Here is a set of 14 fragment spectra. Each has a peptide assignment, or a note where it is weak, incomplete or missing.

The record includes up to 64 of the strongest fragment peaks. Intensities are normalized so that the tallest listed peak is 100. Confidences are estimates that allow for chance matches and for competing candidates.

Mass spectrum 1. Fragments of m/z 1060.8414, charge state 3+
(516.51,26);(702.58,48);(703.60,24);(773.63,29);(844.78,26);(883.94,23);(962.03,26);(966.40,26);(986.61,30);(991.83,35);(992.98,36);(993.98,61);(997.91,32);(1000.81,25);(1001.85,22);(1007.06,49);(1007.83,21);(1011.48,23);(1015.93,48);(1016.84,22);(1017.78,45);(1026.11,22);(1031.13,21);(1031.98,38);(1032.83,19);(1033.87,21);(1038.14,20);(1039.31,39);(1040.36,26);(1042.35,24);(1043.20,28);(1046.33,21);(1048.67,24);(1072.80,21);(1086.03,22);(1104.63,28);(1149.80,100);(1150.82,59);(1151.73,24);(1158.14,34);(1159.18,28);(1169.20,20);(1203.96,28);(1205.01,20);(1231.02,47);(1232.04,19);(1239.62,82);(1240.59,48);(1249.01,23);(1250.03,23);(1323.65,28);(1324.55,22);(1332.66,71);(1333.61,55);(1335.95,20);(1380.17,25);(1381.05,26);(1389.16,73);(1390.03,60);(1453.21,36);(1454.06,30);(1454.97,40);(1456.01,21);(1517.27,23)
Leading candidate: SQGLEAEFHELDVSSSQSVSAM(ox)AAWLQQK isolated at M+1 (confident)
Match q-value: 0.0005
Protein match: Uncharacterized protein (SELMODRAFT_270248, D8QP55)
Residues the ladder does not order: Q2-Q17, S20-A21, L26-Q27
Ions assigned: 516.51 y4 | 702.58 y5 | 703.60 y5 iso1 | 773.63 y6 | 844.78 y7 | 991.83 y8 | 1015.93 b19²⁺ | 1031.98 y28³⁺ | 1149.80 y10 | 1150.82 y10 iso1 | 1239.62 b24²⁺ | 1249.01 y11 | 1250.03 y11 iso1 | 1332.66 b25²⁺ | 1335.95 y12 | 1453.21 b27²⁺ | 1517.27 b28²⁺

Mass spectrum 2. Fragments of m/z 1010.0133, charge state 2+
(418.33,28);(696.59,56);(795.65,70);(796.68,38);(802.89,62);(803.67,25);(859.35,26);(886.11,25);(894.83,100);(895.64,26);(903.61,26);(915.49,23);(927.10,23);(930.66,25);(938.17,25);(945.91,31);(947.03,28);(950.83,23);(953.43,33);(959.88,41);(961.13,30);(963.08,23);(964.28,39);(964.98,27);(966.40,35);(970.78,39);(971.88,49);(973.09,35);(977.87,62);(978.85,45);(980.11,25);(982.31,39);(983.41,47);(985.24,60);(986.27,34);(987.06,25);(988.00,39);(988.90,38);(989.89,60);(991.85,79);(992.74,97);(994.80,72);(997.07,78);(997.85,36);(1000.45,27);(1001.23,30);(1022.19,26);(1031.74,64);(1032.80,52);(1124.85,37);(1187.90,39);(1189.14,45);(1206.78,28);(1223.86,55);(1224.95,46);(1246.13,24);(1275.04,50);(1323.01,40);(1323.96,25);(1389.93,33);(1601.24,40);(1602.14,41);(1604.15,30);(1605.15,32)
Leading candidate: VMAITNNSGVHVVYDSVGR isolated at M+1 (confident)
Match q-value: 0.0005
Residues the ladder does not order: V1-A3, T5-N7, G9-V10, Y14-D15, S16-R19
Ions assigned: 418.33 y4 | 696.59 y6 | 795.65 y7 | 796.68 y7 iso1 | 802.89 y15²⁺ | 859.35 y16²⁺ | 894.83 y8 or y17²⁺ | 1031.74 y9 | 1032.80 y9 iso1 | 1124.85 b11 | 1187.90 y11 | 1206.78 b12-NH3 | 1223.86 b12 | 1224.95 b12 iso1 | 1275.04 y12 | 1323.01 b13 | 1323.96 b13 iso1 | 1604.15 y15 | 1605.15 y15 iso1

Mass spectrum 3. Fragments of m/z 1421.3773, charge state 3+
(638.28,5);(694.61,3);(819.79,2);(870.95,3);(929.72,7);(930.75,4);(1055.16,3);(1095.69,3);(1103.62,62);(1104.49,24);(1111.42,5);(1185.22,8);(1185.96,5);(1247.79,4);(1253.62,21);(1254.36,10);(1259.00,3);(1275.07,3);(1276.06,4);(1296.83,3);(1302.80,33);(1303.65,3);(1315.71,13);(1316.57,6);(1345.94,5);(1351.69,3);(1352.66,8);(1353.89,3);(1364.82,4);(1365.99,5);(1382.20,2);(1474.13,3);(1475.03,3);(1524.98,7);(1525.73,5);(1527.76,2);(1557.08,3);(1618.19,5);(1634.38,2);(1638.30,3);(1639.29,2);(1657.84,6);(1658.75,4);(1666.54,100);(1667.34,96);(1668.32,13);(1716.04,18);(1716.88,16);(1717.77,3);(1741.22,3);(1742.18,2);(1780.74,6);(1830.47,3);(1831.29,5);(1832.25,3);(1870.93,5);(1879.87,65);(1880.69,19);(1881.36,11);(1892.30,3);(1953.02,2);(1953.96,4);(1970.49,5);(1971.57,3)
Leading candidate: IIEFPTEVPGETAFVNFYPPSN(deam)GDYEAPPEEKPPLLVR isolated at M+2 (leaning)
Ions assigned: 694.61 y6 | 1055.16 y19²⁺ | 1103.62 y20²⁺ | 1185.22 y21²⁺ | 1253.62 y34³⁺ | 1254.36 b23²⁺ | 1302.80 y35³⁺ | 1315.71 y23²⁺ | 1345.94 y12 | 1474.13 y26²⁺ | 1524.98 y27²⁺ | 1666.54 y30²⁺ | 1716.04 y31²⁺ | 1879.87 y34²⁺ | 1881.36 b34²⁺ | 1953.02 y35²⁺

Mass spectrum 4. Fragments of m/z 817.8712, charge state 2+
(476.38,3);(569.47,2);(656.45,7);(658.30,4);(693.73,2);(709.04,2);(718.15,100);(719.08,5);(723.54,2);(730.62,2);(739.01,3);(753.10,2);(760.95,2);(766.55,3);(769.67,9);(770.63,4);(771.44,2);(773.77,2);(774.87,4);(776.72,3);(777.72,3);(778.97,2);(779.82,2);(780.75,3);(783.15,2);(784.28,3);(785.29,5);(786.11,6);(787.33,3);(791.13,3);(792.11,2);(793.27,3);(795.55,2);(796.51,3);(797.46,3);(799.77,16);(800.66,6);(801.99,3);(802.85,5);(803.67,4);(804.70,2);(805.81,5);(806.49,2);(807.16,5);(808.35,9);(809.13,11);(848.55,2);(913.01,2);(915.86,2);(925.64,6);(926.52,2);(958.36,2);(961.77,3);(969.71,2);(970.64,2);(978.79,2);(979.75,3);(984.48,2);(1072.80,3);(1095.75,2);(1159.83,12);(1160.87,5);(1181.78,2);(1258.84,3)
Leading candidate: GTW(diox)VSM(ox)GVLSDGSYK (fairly confident)
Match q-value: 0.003
Residues the ladder does not order: G1-W3, G7-V8, D11-K15
Ions assigned: 476.38 b4 | 569.47 y5 | 656.45 y6 | 769.67 y7 | 770.63 y7 iso1 | 809.13 prec-H2O²⁺ | 848.55 b8-H2O | 925.64 y9 | 926.52 y9 iso1 | 961.77 b9-H2O | 979.75 b9 | 1072.80 y10 | 1159.83 y11 | 1160.87 y11 iso1 | 1258.84 y12

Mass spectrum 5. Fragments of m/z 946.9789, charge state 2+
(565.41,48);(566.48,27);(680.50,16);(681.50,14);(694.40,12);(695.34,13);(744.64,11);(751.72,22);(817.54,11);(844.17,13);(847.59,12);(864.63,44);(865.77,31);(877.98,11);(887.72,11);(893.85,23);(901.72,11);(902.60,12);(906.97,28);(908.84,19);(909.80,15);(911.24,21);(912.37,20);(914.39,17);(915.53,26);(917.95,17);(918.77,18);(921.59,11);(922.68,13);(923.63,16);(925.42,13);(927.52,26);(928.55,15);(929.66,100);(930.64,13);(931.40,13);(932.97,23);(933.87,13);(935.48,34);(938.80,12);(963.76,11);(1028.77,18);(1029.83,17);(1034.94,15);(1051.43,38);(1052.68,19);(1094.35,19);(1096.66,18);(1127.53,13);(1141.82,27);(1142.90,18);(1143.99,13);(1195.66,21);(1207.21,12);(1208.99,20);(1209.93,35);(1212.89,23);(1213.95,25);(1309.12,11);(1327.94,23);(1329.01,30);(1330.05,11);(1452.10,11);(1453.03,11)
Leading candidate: AQEQQVSSAVLADPGYTK isolated at M+1 (tentative)
Ions assigned: 565.41 y5 | 680.50 y6 | 751.72 y7 | 864.63 y8 | 865.77 y8 iso1 | 911.24 y17²⁺ | 929.66 b9 | 930.64 b9 iso1 | 963.76 y9 | 1028.77 b10 | 1034.94 y10 | 1141.82 b11 | 1142.90 b11 iso1 | 1208.99 y12 | 1212.89 b12 | 1327.94 b13

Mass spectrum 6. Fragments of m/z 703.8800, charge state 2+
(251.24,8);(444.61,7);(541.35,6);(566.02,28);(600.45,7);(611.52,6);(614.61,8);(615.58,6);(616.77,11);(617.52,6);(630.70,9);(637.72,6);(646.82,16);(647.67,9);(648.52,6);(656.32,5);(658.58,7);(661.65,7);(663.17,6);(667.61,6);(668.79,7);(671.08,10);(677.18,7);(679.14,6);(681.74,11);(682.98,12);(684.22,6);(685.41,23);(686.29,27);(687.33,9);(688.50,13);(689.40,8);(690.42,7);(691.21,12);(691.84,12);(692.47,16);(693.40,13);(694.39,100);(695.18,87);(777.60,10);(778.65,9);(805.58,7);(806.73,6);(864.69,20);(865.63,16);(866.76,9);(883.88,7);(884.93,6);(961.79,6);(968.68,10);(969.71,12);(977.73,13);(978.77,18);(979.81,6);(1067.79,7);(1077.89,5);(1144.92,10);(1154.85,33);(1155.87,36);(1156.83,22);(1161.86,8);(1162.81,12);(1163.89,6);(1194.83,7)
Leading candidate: IHSVYFVDSIPK isolated at M+2 (confident)
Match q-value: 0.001
Residues the ladder does not order: I1-H2, S3-V4, F6-K12
Ions assigned: 251.24 b2 | 541.35 y5-H2O | 600.45 b5 | 805.58 y7 | 968.68 y8 | 1154.85 y10

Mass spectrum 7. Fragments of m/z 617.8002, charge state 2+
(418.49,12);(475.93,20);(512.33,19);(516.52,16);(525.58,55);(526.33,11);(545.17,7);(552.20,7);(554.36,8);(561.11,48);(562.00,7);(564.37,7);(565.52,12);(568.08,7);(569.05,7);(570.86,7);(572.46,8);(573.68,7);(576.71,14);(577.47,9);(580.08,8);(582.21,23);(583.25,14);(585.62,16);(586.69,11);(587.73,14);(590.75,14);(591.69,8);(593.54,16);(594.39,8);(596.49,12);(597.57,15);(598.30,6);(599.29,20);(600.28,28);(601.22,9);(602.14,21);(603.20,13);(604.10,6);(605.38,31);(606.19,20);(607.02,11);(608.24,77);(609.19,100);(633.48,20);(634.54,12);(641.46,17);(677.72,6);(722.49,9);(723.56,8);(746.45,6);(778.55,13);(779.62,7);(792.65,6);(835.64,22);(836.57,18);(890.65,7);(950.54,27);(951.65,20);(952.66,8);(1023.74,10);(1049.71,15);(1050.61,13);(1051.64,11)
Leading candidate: ALVDGHESSYR isolated at M+1 (confident)
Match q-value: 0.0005
Residues the ladder does not order: S8-R11
Ions assigned: 418.49 y7²⁺ | 475.93 y8²⁺ | 512.33 y4 | 525.58 y9²⁺ | 582.21 y10²⁺ | 593.54 b6 | 608.24 prec-H2O²⁺ | 641.46 y5 | 722.49 b7 | 778.55 y6 | 779.62 y6 iso1 | 835.64 y7 | 950.54 y8 | 951.65 y8 iso1 | 1049.71 y9 | 1050.61 y9 iso1

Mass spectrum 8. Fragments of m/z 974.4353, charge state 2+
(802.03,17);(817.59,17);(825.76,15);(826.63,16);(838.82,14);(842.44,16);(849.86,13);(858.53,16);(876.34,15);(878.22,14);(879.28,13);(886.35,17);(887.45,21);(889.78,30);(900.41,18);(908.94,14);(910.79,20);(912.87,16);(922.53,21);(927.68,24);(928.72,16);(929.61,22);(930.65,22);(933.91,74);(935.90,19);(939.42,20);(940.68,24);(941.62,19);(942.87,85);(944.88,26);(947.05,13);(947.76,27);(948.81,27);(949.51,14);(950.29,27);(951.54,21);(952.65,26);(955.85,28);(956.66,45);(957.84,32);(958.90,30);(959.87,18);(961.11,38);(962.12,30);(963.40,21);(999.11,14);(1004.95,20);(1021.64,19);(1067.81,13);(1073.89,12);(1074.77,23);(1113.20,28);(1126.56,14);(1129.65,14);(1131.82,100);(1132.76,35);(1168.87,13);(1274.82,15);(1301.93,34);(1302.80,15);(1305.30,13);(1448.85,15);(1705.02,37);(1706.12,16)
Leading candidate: no confident match

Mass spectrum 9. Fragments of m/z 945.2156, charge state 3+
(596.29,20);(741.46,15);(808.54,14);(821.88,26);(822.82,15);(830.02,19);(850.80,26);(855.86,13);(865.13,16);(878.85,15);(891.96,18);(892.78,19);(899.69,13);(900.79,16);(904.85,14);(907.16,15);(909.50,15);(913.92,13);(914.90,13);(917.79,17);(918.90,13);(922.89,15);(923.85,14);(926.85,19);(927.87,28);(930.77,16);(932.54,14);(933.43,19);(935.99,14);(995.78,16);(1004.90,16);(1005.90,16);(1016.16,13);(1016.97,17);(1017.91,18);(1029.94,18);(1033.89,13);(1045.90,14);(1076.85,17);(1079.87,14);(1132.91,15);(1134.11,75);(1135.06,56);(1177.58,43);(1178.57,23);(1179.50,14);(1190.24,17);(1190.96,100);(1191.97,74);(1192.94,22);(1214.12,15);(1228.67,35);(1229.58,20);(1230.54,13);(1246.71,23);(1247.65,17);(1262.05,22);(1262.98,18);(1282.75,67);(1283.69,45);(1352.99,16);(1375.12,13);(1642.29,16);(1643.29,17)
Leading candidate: GPNPISPDILKPDIIAPGVDIIAAIPPK isolated at M+2 (tentative); or GPN(deam)PISPDILKPDIIAPGVDIIAAIPPK isolated at M+1 (doubtful)
Ions assigned (best match): 596.29 y6 | 821.88 b16²⁺ | 850.80 y17²⁺ | 914.90 y18²⁺ | 1005.90 b20²⁺ | 1134.11 y22²⁺ | 1177.58 y23²⁺ | 1190.96 y12 | 1191.97 y12 iso1 | 1246.71 b25²⁺ | 1282.75 y25²⁺

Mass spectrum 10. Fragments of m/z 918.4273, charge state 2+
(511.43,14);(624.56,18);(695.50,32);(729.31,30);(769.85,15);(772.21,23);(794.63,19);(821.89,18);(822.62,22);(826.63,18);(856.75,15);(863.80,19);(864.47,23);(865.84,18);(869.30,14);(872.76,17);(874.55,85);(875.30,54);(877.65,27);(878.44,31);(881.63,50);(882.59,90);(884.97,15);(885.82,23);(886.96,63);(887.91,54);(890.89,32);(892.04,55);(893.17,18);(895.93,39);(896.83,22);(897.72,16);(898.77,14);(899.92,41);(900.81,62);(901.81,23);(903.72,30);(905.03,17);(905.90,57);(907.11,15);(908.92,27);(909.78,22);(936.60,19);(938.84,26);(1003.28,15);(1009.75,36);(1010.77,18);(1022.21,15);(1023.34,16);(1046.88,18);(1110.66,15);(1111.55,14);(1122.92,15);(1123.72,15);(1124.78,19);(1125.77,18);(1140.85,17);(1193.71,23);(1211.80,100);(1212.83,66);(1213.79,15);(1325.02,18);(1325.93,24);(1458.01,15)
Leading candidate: YEFAISDGGTVNATDFK isolated at M+1 (confident)
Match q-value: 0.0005
Residues the ladder does not order: Y1-E2, F3-A4, N12-A13, T14-K17
Ions assigned: 511.43 b4 | 624.56 b5 | 695.50 y6 | 772.21 y15²⁺ | 794.63 y7 | 826.63 b7 | 877.65 y8-H2O | 895.93 y8 | 896.83 y8 iso1 | 1009.75 y10 | 1010.77 y10 iso1 | 1124.78 y11 | 1140.85 b11 | 1193.71 y12-H2O | 1211.80 y12 | 1212.83 y12 iso1 | 1325.02 y13 | 1325.93 b13

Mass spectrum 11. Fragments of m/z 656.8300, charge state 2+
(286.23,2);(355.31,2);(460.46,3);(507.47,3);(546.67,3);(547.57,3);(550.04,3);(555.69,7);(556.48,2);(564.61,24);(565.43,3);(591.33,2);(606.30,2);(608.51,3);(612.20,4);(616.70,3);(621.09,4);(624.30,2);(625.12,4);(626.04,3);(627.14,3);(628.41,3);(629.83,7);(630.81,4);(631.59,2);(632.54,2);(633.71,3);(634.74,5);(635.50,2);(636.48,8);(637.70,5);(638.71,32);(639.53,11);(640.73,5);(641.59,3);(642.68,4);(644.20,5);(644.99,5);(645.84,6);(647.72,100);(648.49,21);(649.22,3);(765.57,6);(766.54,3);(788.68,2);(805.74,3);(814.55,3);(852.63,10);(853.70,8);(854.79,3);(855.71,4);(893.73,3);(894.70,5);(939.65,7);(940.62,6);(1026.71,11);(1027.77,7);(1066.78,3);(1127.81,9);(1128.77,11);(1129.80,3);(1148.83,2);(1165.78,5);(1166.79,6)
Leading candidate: ALTSSSEENFVK isolated at M+1 (confident)
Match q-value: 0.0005
Residues the ladder does not order: A1-L2, N9-F10
Ions assigned: 355.31 b4-H2O | 460.46 b5 | 507.47 y4 | 564.61 y10²⁺ | 636.48 y5 | 647.72 prec-H2O²⁺ | 765.57 y6 | 766.54 y6 iso1 | 852.63 y7 | 939.65 y8 | 1026.71 y9 | 1027.77 y9 iso1 | 1066.78 b10 | 1127.81 y10 | 1165.78 b11

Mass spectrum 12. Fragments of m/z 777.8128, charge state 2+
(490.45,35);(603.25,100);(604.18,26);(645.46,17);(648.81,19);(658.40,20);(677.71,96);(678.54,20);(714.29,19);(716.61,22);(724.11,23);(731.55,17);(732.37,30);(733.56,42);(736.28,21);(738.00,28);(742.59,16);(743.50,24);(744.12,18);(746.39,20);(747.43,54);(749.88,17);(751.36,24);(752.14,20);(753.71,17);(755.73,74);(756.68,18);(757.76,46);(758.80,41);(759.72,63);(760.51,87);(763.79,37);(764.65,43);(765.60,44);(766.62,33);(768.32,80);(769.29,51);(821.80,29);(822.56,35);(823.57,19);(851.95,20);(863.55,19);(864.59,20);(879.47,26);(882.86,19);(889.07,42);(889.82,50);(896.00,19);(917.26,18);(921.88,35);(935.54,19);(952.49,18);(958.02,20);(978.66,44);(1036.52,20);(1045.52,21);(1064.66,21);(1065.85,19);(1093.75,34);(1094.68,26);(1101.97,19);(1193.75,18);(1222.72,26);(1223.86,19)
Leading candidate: AEMEDDMELEEGR isolated at M+1 (confident)
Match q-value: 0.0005
Residues the ladder does not order: A1-E2, E8-L9, E11-R13
Ions assigned: 490.45 y4 | 677.71 y11²⁺ | 732.37 y6 | 768.32 prec-H2O²⁺ | 822.56 b7 | 823.57 b7 iso1 | 863.55 y7 | 978.66 y8 | 1064.66 b9 | 1093.75 y9 | 1094.68 y9 iso1 | 1193.75 b10 | 1222.72 y10 | 1223.86 y10 iso1

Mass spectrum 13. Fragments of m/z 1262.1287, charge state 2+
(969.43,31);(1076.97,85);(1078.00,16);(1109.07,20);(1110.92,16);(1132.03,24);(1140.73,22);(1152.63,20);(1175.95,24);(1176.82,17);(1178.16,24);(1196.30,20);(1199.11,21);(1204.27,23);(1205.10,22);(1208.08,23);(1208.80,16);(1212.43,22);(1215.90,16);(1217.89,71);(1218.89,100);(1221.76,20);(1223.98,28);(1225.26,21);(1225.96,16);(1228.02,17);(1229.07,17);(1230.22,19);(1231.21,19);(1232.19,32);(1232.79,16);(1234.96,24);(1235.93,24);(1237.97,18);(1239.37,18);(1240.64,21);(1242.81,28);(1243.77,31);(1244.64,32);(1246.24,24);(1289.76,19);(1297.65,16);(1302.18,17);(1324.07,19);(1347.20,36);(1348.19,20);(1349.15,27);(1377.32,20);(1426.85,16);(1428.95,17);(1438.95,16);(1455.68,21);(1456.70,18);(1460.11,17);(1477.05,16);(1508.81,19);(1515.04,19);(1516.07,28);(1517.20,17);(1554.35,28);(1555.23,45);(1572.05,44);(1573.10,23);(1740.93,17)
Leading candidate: ELQPGLSLLGPVDEM(ox)FIDVYDR isolated at M+1 (doubtful)
Ions assigned: 1076.97 y19²⁺ | 1515.04 y12 | 1572.05 y13 | 1573.10 y13 iso1

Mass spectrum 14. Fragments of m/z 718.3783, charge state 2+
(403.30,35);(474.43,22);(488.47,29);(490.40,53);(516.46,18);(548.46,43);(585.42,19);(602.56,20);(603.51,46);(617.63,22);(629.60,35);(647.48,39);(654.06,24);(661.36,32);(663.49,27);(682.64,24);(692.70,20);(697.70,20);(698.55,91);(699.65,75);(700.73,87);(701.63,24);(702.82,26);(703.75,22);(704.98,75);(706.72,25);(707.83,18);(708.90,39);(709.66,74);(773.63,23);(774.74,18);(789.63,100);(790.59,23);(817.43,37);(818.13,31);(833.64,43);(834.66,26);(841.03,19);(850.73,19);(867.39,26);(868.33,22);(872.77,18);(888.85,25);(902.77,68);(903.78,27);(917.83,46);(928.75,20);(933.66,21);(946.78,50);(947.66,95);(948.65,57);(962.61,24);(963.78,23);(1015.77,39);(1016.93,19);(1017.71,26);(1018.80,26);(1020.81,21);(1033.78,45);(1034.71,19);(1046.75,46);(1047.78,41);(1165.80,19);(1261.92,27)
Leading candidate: GAFIVNLGDMLER isolated at M+1 (confident)
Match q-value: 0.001
Residues the ladder does not order: G1-A2, F3-I4, L7-G8, M10-R13
Ions assigned: 474.43 y8²⁺ | 488.47 b5 | 548.46 y4 | 585.42 b6-NH3 | 602.56 b6 | 654.06 y11²⁺ | 663.49 y5 | 697.70 b7-H2O | 708.90 prec-H2O²⁺ | 833.64 y7 | 834.66 y7 iso1 | 947.66 y8 | 948.65 y8 iso1 | 1046.75 y9

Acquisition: Derived from Selaginella moellendorffii. The protease here was trypsin. MS instrument: Orbitrap Fusion Lumos. Fragment masses are of low resolution, good to about 0.5 m/z.